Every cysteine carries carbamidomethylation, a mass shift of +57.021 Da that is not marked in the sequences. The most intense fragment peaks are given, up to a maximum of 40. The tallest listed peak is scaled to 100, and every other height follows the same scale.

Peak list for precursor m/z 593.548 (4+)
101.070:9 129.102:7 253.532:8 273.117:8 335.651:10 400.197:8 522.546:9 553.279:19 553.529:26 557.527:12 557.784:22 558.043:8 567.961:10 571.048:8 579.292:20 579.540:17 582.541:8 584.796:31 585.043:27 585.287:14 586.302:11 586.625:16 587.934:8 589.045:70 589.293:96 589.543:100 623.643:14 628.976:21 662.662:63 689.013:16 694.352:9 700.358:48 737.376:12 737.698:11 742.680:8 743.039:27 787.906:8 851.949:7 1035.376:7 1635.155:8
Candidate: GSQLTQHQRIHTGEKPHECK 0.90
Molecular formula: C98H159N35O32S; Bond coverage: 8 of 19; Measured neutral mass: 2370.163 Da; Order not fixed by the main ion series: Q6-T12, G13-K15, P16-E18, C19-K20
Annotated peaks: 101.070 -> imm(Q) | 129.102 -> y1-H2O+ | 273.117 -> b3+ | 335.651 -> y5++ | 567.961 -> b15+++ | 579.292 -> y19++++ | 579.540 -> y19++++ isotope | 589.045 -> prec-H2O++++ | 589.293 -> prec-NH3++++ | 589.543 -> prec-NH3++++ isotope | 628.976 -> y15+++ | 662.662 -> y16+++ | 689.013 -> b18+++ | 694.352 -> b12++ | 700.358 -> y17+++ | 737.376 -> y12-H2O++ | 743.039 -> y18+++

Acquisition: Precursors were fragmented using HCD. These are synthetic peptides, not a digest.